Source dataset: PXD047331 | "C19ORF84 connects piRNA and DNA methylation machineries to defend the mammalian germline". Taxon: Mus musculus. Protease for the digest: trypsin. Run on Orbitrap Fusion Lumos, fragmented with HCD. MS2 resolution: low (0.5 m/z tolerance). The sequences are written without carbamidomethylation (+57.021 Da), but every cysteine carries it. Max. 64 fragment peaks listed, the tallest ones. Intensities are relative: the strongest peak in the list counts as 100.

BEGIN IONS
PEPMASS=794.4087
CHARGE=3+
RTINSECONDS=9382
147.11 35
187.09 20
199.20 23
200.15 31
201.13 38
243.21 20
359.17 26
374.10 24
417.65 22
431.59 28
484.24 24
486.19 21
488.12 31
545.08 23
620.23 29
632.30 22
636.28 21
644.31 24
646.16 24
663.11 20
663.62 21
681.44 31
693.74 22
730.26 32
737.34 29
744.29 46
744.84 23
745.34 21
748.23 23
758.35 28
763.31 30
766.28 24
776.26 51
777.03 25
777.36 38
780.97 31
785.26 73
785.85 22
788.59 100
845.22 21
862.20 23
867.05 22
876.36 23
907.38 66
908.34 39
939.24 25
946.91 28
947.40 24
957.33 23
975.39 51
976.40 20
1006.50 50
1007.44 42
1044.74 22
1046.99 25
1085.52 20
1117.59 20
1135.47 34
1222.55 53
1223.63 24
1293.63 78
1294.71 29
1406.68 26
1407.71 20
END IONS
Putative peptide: QCSLCNVLIASEVYLFSHIK
Match probability: 99%
Runners-up: none close
Intensity explained: 47%; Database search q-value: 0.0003; Protein: S phase cyclin A-associated protein in the ER (Scaper, F8VQ70); Protein's organism: Mus musculus; Residues the ladder does not order: Q1-C2, S3-L4, C5-N6, H18-I19
Peak assignments:
y1	147.11
y3²⁺	199.20
y4	484.24
y6	744.29
b6	763.31
parent-H2O³⁺	788.59
b7-NH3	845.22
b7	862.20
y15²⁺ or b15-H2O²⁺	867.05
b15²⁺	876.36
y7	907.38
y7 iso1	908.34
y16²⁺	946.91
b8-H2O	957.33
b8	975.39
b8 iso1	976.40
y8	1006.50
y18²⁺	1046.99
y9-H2O	1117.59
y9	1135.47
y10	1222.55
y10 iso1	1223.63
y11	1293.63
y11 iso1	1294.71
y12	1406.68
y12 iso1	1407.71